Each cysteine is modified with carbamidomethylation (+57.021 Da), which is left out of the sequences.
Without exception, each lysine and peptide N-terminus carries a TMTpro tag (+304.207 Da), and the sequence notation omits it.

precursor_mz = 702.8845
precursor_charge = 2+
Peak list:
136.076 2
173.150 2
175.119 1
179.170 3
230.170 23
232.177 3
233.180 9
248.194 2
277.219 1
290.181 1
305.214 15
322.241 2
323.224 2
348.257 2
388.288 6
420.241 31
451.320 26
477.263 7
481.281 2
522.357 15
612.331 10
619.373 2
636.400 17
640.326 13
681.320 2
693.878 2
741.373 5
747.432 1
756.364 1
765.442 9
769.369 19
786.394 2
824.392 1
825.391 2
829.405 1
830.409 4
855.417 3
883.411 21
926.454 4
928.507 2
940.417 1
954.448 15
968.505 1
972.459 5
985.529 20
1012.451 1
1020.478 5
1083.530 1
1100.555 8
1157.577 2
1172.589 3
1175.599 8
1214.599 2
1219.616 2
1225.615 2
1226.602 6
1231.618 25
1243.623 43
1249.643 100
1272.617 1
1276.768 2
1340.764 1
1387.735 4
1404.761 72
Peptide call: DGYENAK [99%]
Molecular formula: C49[13C]14H99N11[15N]4O20
Calculated monoisotopic mass: 1403.7542 Da
Mass error: +0.2 ppm
Intensity explained: 51%
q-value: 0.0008
Source protein: Protein-serine/threonine kinase (PDK1, A0A9F2QYX7)
Protein's organism: Python bivittatus
Observed mass: 1403.754 Da
Order taken from the database: none
What each peak is:
451.320  y1
522.357  y2
636.400  y3
765.442  y4
928.507  y5
985.529  y6
420.241  b1
477.263  b2
640.326  b3
769.369  b4
883.411  b5
954.448  b6
619.373  y3-NH3
747.432  y4-H2O
968.505  y6-NH3
612.331  a3
741.373  a4
855.417  a5
926.454  a6
693.878  prec-H2O++
1404.761  prec
136.076  immonium Y
305.214  cleaved tag

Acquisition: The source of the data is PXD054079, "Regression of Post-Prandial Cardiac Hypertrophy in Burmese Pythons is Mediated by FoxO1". Sample: Python bivittatus. Recorded for this sample: material: heart ventricle tissue; mixed: pooled feeding timepoints (TMT multiplex). Peptides were generated by digestion with trypsin. Note that the instrument was Q Exactive HF-X. Fragment peaks have been charge-reduced to 1+ wherever their charge could be determined.